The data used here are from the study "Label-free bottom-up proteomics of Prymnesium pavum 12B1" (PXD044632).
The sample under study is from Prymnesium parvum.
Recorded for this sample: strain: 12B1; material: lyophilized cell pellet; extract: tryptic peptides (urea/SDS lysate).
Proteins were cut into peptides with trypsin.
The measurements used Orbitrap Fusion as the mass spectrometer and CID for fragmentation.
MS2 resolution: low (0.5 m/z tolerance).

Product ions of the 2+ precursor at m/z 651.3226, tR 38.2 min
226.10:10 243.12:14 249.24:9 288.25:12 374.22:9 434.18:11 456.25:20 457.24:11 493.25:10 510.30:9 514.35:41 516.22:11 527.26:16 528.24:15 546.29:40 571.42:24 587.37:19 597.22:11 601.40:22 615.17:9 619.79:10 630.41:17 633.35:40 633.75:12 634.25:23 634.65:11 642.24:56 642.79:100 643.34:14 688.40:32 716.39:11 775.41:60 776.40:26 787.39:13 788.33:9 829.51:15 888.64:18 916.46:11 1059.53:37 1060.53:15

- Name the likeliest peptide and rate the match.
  {"NQNGLSSSPEIR": "99%"}

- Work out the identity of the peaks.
  226.10	b(2)-NH3
243.12	b(2)
288.25	y(2)
510.30	b(5)-NH3
514.35	y(4)
527.26	b(5)
597.22	b(6)-NH3
601.40	y(5)
642.79	precursor-H2O^2
688.40	y(6)
775.41	y(7)
776.40	y(7)+i
888.64	y(8)
1059.53	y(10)
1060.53	y(10)+i

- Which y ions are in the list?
  y2, y4, y5, y6, y7, y8 and y10.

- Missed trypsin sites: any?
  Zero missed sites.